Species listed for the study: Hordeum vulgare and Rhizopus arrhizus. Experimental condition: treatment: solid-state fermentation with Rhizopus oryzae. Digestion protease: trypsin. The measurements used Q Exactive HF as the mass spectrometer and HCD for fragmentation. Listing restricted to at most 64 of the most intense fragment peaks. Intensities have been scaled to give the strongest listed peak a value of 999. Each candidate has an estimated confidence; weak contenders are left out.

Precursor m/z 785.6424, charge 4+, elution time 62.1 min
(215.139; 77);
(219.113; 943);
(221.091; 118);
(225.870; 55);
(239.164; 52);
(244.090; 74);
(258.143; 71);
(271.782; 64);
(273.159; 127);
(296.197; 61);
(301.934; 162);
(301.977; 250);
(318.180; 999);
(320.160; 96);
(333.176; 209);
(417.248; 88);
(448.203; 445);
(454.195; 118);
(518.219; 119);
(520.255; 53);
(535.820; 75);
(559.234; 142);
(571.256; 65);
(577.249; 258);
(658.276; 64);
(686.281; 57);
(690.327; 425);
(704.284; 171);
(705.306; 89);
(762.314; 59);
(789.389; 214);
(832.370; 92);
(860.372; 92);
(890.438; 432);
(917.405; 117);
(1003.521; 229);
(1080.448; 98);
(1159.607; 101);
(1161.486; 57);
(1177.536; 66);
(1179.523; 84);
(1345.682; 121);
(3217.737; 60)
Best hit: AFVVPGFTDADGVGYVAQGEGVLTVIEN(deam)GEK
Match confidence: good
Chemical formula: C141H215N33O48; Calculated mass: 3138.5397 Da; Share of listed intensity explained: 72%; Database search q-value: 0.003; Protein's organism: Hordeum vulgare; Residues whose order the peaks leave open: A1-F2, P5-G12, V13-Q18, G19-E20, G21-V22, G29-K31
Peak identities:
215.139,internal-LT
219.113,b2
221.091,internal-GY
244.090,internal-ADG
258.143,y2-H2O
296.197,internal-VVP
318.180,b3
320.160,internal-VGY
333.176,y3
417.248,b4
448.203,y4
518.219,internal-PGFTD
559.234,y5-H2O
577.249,y5
690.327,y6
789.389,y7
890.438,y8
1003.521,y9
1159.607,y11
1177.536,b12
1345.682,y13